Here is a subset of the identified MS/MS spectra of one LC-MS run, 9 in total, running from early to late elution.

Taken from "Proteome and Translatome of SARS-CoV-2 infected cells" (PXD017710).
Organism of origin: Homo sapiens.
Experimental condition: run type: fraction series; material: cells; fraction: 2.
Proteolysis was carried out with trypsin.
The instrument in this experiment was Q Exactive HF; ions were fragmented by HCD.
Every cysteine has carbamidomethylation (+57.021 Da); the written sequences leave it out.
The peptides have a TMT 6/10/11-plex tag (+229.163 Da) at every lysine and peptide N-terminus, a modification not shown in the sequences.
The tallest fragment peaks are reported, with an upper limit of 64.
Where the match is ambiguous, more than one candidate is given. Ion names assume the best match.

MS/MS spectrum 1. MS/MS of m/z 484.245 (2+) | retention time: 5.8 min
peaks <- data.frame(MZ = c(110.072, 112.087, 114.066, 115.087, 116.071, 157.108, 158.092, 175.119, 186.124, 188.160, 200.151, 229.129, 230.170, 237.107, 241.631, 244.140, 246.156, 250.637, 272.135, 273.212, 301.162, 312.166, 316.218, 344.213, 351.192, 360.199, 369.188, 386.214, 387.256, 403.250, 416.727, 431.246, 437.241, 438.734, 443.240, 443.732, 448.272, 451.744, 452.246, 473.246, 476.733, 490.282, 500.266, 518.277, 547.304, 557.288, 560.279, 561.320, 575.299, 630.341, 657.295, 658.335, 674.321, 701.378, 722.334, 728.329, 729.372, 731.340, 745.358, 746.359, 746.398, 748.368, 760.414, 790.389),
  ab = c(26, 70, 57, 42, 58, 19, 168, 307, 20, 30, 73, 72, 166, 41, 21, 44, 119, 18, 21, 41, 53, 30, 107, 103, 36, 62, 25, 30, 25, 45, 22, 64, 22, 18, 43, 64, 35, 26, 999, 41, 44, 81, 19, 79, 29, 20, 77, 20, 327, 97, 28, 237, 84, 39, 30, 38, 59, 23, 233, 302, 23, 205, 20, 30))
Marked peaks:
imm(R-NH3)	112.087
y(1)-H2O	157.108
y(1)-NH3	158.092
y(1)	175.119
y(2)-NH3	229.129
cleaved tag	230.170
y(2)	246.156
a(1)	316.218
b(1)	344.213
y(4)-CH4SO	386.214
a(2)	403.250
b(2)	431.246
precursor-CH4SO 2+	452.246
y(5)-CH4SO	473.246
a(3)	490.282
b(3)-H2O	500.266
b(3)	518.277
a(4)	547.304
b(4)-H2O	557.288
y(6)-CH4SO	560.279
b(4)	575.299
b(5)-CH4SO	658.335
b(5)	722.334
b(6)-CH4SO	729.372
Best candidate: NSSGM[Oxidation]AR
Probability: 99%
Modified residues: oxidation on M5 | Explained intensity: 60% | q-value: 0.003 | Precursor neutral mass: 966.475 Da | Order not fixed by the main ion series: none

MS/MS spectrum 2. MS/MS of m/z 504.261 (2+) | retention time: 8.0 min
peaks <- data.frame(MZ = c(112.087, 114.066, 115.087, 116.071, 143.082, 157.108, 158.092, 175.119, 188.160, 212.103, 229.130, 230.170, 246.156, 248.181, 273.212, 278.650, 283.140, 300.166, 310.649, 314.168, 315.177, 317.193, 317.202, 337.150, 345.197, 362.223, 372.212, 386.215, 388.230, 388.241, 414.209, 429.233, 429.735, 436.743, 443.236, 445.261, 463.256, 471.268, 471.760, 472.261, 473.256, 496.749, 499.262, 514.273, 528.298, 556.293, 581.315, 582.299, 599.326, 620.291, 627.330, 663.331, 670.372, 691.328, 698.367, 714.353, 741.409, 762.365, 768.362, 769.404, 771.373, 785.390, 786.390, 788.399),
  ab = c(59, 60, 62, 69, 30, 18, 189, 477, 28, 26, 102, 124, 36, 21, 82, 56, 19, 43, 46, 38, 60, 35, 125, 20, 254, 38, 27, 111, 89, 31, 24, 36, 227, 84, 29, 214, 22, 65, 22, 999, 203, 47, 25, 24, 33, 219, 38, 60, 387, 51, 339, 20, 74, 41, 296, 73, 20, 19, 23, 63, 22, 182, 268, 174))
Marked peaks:
imm(R-NH3)	112.087
y(1)-H2O	157.108
y(1)-NH3	158.092
y(1)	175.119
y(2)-NH3	229.130
cleaved tag	230.170
y(2)	246.156
y(3)-NH3	300.166
y(3)	317.193
a(1)	317.202
b(1)	345.197
y(4)	388.230
a(2)	445.261
y(5)-CH4SO	471.268
precursor-CH4SO 2+	472.261
b(2)	473.256
b(3)-CH4SO	556.293
y(6)-CH4SO	599.326
b(3)	620.291
b(4)-CH4SO	627.330
y(6)	663.331
b(4)	691.328
b(5)-CH4SO	698.367
b(5)	762.365
b(6)-CH4SO	769.404
Best candidate: DQM[Oxidation]AAAR
Probability: 99%
Modified residues: oxidation on M3 | Explained intensity: 66% | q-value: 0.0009 | Precursor neutral mass: 1006.507 Da | Order not fixed by the main ion series: none

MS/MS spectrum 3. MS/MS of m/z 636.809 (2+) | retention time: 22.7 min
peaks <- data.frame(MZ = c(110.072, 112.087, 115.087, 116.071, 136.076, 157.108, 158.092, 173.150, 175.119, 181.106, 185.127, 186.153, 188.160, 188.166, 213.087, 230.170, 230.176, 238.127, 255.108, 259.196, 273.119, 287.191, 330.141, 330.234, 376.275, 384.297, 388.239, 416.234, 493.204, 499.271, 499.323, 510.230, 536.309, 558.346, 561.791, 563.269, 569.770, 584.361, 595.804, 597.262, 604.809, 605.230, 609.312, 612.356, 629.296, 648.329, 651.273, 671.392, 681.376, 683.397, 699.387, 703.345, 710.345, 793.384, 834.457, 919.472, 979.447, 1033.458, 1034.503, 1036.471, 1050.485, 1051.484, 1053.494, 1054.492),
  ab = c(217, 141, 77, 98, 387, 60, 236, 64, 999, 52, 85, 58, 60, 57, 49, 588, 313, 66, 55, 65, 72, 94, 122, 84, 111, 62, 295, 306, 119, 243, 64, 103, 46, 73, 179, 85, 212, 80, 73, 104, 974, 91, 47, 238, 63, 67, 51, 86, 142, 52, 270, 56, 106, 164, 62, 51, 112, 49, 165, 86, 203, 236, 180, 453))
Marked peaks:
imm(R-NH3)	112.087
imm(Y)	136.076
y(1)-H2O	157.108
y(1)-NH3	158.092
y(1)	175.119
cleaved tag	230.170
a(1)	259.196
y(2)-NH3	273.119
b(1)	287.191
y(3)-NH3	330.141
a(2)	388.239
b(2)	416.234
y(4)-NH3	493.204
b(3)-CH4SO	499.271
y(4)	510.230
b(3)	563.269
y(5)	597.262
precursor-CH4SO 2+	604.809
b(4)-CH4SO	612.356
b(5)-CH4SO	699.387
y(6)	710.345
y(7)-CH4SO	793.384
b(7)-CH4SO	919.472
b(8)-CH4SO	1034.503
Best candidate: GEM[Oxidation]LSYGDR
Probability: 99%
Modified residues: oxidation on M3 | Explained intensity: 58% | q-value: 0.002 | Precursor neutral mass: 1271.603 Da | Order not fixed by the main ion series: Y6-D8

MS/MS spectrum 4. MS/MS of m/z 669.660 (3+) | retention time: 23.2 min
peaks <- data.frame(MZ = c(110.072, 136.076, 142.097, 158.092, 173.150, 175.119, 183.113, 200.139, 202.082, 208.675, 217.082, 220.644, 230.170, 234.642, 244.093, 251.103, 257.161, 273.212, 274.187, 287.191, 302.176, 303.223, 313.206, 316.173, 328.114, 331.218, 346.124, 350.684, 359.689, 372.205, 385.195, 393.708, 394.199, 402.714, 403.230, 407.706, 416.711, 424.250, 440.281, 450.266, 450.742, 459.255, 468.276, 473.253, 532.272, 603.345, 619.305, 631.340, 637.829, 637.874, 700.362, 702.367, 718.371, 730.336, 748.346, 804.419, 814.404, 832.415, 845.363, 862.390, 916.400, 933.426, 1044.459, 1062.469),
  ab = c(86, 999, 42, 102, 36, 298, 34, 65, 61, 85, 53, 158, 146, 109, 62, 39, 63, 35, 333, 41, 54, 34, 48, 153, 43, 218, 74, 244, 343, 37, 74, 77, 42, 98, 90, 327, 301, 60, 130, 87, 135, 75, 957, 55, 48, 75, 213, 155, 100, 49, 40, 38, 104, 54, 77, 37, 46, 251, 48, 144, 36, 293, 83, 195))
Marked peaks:
imm(H)	110.072
imm(Y)	136.076
y(1)-NH3	158.092
y(1)	175.119
int(SN)	202.082
int(ES)	217.082
cleaved tag	230.170
b(2) 2+	234.642
int(NE)	244.093
int(YS)	251.103
y(2)-NH3	257.161
y(2)	274.187
a(1)	303.223
b(3) 2+	316.173
int(ESE-H2O)	328.114
b(1)	331.218
int(ESE)	346.124
b(4)-H2O 2+	350.684
b(4) 2+	359.689
y(3)	403.230
b(5)-H2O 2+	407.706
b(5) 2+	416.711
a(2)	440.281
b(2)-H2O	450.266
b(2)	468.276
b(6) 2+	473.253
y(4)	532.272
a(3)	603.345
y(5)	619.305
b(3)	631.340
b(4)-H2O	700.362
b(4)	718.371
y(6)-H2O	730.336
y(6)	748.346
a(5)	804.419
b(5)-H2O	814.404
b(5)	832.415
y(7)-NH3	845.363
y(7)	862.390
y(8)-NH3	916.400
y(8)	933.426
y(9)-H2O	1044.459
y(9)	1062.469
Best candidate: THYSNIEANESEEVR
Probability: 99%
Modified residues: only the fixed ones | Explained intensity: 84% | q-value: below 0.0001 | Precursor neutral mass: 2005.958 Da | Order not fixed by the main ion series: none

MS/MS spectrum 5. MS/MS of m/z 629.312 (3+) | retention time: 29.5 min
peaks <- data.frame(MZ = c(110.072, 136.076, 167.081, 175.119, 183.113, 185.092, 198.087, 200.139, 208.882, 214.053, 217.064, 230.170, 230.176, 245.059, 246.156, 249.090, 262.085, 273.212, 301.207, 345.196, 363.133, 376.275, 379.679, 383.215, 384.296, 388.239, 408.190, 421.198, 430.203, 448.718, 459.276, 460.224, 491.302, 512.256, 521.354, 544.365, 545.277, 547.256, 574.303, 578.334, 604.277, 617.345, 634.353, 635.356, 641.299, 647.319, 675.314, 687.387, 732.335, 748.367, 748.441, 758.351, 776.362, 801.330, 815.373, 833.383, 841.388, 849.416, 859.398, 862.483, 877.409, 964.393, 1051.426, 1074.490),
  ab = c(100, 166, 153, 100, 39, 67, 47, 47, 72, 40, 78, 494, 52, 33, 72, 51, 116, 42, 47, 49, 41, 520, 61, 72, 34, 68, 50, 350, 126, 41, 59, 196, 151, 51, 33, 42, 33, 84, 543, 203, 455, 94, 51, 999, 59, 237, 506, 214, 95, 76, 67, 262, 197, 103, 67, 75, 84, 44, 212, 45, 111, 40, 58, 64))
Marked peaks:
cleaved tag	230.170
y(2) 2+	246.156
int(TM[Oxidation])	249.090
int(M[Oxidation]N)	262.085
b(1)	345.196
int(TM[Oxidation]N)	363.133
y(1)	376.275
b(2)	460.224
y(2)	491.302
b(3)	547.256
y(3)	578.334
b(4)	604.277
y(4)-H2O	617.345
y(4)	635.356
a(5)	647.319
b(5)	675.314
a(6)	748.367
y(5)	748.441
b(6)-H2O	758.351
b(6)	776.362
a(7)	849.416
b(7)-H2O	859.398
y(6)	862.483
b(7)	877.409
b(9)-CH4SO	1074.490
Best candidate: DDSGATTM[Oxidation]NIGSDK
Probability: 99%
Modified residues: oxidation on M8 | Explained intensity: 60% | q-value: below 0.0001 | Precursor neutral mass: 1884.914 Da | Order not fixed by the main ion series: none
Probable co-eluting peptide: ASADLM[Oxidation]SYCEEHAR (3+, m/z 628.95): y(1) 175.119, y(3) 383.215, b(2) 388.239, b(3) 459.276, y(4) 512.256, b(4) 574.303, y(5) 641.299, b(5) 687.387, y(6) 801.330, y(7) 964.393, y(8) 1051.426

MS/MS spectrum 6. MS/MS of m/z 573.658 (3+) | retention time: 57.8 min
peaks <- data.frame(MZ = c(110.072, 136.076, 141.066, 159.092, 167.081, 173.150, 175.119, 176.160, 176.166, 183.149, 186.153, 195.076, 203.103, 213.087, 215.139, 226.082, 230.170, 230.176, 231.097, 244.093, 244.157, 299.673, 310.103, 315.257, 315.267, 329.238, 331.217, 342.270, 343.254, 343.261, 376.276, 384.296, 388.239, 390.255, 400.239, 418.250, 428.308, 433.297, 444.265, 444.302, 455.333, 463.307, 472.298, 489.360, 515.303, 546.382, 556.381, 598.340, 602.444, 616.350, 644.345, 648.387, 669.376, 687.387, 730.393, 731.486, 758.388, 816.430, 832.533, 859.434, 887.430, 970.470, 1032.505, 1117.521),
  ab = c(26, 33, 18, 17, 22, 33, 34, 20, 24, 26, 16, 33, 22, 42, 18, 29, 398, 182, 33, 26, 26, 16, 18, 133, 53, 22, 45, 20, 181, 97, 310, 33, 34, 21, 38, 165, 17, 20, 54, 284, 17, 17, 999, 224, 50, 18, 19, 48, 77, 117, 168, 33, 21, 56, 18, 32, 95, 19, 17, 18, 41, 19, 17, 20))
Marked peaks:
cleaved tag	230.170
b(1)	331.217
y(1)	376.276
a(2)	390.255
b(2)-H2O	400.239
b(2)	418.250
y(2)	489.360
b(3)	515.303
y(3)	602.444
a(4)	616.350
b(4)	644.345
a(5)	730.393
y(4)	731.486
b(5)	758.388
y(5)	832.533
a(6)	859.434
b(6)	887.430
b(7)-H2O	970.470
b(8)	1117.521
Best candidate: TSPENETELIK
Probability: 99%
Modified residues: only the fixed ones | Explained intensity: 39% | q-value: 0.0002 | Precursor neutral mass: 1717.952 Da | Order not fixed by the main ion series: none

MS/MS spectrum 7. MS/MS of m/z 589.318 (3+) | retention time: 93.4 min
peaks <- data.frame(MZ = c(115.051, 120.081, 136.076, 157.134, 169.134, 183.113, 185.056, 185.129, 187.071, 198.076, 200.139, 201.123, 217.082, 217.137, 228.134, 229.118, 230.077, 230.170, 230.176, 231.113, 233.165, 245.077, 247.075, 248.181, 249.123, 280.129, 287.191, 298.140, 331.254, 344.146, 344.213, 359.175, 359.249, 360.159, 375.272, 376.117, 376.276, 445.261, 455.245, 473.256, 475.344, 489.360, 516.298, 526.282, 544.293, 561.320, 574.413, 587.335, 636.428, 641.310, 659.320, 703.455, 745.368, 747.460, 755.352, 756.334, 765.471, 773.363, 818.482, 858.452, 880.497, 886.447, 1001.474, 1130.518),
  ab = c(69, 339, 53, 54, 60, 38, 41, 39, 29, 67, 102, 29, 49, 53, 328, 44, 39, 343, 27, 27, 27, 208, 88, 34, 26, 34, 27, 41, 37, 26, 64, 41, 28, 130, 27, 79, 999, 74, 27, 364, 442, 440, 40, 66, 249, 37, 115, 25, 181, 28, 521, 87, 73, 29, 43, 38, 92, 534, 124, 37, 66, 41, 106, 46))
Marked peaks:
imm(F)	120.081
int(GE)	187.071
int(NL-CO)	200.139
int(LD-CO)	201.123
int(DE-CO)	217.082
int(NL)	228.134
int(LD)	229.118
int(DN)	230.077
cleaved tag	230.170
int(DE)	245.077
b(1)	287.191
b(2)	344.213
y(1)-NH3	359.249
y(1)	376.276
a(3)	445.261
b(3)-H2O	455.245
b(3)	473.256
y(2)	489.360
a(4)	516.298
b(4)-H2O	526.282
b(4)	544.293
y(3)	636.428
b(5)-H2O	641.310
b(5)	659.320
a(6)	745.368
y(4)-H2O	747.460
b(6)-H2O	755.352
b(6)-NH3	756.334
y(4)	765.471
b(6)	773.363
a(7)	858.452
y(5)	880.497
b(7)	886.447
b(8)	1001.474
b(9)	1130.518
Best candidate: GGEADNLDEFLK
Probability: 99%
Modified residues: only the fixed ones | Explained intensity: 75% | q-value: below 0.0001 | Precursor neutral mass: 1764.932 Da | Order not fixed by the main ion series: none

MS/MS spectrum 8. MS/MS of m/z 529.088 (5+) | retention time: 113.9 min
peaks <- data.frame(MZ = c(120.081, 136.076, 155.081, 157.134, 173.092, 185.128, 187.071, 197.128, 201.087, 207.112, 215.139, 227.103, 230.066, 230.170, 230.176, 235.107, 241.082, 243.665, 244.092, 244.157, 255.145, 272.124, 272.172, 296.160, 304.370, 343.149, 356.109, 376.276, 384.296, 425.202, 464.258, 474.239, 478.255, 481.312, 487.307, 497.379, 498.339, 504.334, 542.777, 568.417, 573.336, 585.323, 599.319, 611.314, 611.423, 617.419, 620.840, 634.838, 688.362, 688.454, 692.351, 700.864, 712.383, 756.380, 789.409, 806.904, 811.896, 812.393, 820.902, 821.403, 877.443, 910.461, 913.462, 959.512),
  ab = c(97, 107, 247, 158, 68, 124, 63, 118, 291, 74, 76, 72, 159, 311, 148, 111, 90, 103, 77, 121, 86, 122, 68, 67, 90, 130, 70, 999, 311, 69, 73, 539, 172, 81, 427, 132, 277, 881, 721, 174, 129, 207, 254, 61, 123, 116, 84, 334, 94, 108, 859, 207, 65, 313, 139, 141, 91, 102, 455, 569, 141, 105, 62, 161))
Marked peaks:
int(IA-CO)	157.134
int(AE-CO)	173.092
int(IA)	185.128
int(AD)	187.071
int(AE)	201.087
int(PE)	227.103
cleaved tag	230.170
int(DQ)	244.092
y(2)-NH3 2+	244.157
int(AEA)	272.124
y(1)	376.276
b(2)	474.239
b(6) 2+	478.255
y(2)-NH3	487.307
y(2)	504.334
b(7) 2+	542.777
b(8) 2+	599.319
y(3)	617.419
b(9) 2+	634.838
y(4)	688.454
b(10) 2+	692.351
b(4)-NH3	712.383
b(11) 2+	756.380
b(12)-H2O 2+	811.896
b(12)-NH3 2+	812.393
b(12) 2+	820.902
b(12) 2+ isotope	821.403
b(13) 2+	877.443
Best candidate: EDVRPEEIADQELAEALQK
Probability: 99%
Modified residues: only the fixed ones | Explained intensity: 66% | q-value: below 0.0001 | Precursor neutral mass: 2640.404 Da | Order not fixed by the main ion series: E1-D2, V3-E6, A14-E15

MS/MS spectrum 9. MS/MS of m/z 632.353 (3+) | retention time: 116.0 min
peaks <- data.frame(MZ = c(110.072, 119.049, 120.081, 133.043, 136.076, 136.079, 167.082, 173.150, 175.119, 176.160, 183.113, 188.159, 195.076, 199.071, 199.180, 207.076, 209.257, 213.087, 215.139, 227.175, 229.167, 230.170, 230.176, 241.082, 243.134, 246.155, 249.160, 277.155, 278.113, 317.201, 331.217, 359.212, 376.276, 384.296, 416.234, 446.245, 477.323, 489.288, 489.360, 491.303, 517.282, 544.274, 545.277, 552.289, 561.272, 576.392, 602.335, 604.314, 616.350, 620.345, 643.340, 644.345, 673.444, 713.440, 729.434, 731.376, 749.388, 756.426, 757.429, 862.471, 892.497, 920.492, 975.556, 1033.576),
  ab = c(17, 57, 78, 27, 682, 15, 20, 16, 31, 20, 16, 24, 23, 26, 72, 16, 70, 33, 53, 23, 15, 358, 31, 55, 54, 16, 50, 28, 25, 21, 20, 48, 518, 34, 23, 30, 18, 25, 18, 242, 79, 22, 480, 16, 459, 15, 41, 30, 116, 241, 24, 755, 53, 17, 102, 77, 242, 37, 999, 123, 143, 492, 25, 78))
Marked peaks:
imm(Y)	136.076
int(II-CO)	199.180
int(IE-CO)	215.139
int(II)	227.175
cleaved tag	230.170
int(IE)	243.134
y(2) 2+	246.155
int(LY-CO)	249.160
int(LY)	277.155
a(1)	331.217
b(1)	359.212
y(1)	376.276
b(2)	416.234
y(2)	491.303
a(3)	517.282
b(3)	545.277
y(3)-H2O	602.335
a(4)	616.350
y(3)	620.345
b(4)	644.345
a(5)	729.434
y(4)-H2O	731.376
y(4)	749.388
b(5)	757.429
y(5)	862.471
a(6)	892.497
b(6)	920.492
y(6)	975.556
b(7)	1033.576
Best candidate: EGEVLYIIEEDK
Probability: 99%
Modified residues: only the fixed ones | Explained intensity: 81% | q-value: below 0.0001 | Precursor neutral mass: 1894.037 Da | Order not fixed by the main ion series: none